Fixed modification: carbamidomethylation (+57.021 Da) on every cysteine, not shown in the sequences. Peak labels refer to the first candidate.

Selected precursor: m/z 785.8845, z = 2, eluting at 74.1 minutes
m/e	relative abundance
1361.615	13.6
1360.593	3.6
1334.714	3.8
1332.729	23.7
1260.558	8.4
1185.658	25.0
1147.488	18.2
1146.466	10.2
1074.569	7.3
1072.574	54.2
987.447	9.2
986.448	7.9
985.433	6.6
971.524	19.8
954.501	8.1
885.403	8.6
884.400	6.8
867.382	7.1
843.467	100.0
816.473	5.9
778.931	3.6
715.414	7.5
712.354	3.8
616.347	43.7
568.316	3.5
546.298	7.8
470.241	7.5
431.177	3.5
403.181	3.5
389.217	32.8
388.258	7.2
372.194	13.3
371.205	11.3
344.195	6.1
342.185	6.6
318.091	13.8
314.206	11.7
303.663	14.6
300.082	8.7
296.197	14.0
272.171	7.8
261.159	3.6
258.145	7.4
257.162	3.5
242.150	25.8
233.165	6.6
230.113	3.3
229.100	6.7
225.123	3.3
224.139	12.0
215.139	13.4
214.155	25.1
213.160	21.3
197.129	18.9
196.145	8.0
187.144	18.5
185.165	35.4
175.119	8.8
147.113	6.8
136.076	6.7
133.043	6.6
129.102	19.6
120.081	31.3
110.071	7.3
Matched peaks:
m/z 120.081: F immonium
m/z 129.102: y1-H2O+
m/z 133.043: C(cam) immonium
m/z 147.113: y1+
m/z 185.165: a2+
m/z 213.160: b2+
m/z 296.197: b3-H2O+
m/z 314.206: b3+
Peptide matches:
1) VITLCTGDMGFSAAK (tentative, 60%)
2) something else (tentative, 40%)
Neutral mass: 1569.754 Da

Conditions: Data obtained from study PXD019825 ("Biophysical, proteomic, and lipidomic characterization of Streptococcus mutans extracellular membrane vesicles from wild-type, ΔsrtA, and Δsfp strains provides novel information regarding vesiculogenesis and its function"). Origin (species): Streptococcus mutans serotype C. Experimental condition: material: cytoplasmic membrane; medium: Terleckyj defined medium; genotype: wild type. The peptides result from digestion with trypsin. The mass spectrometer was Q Exactive HF.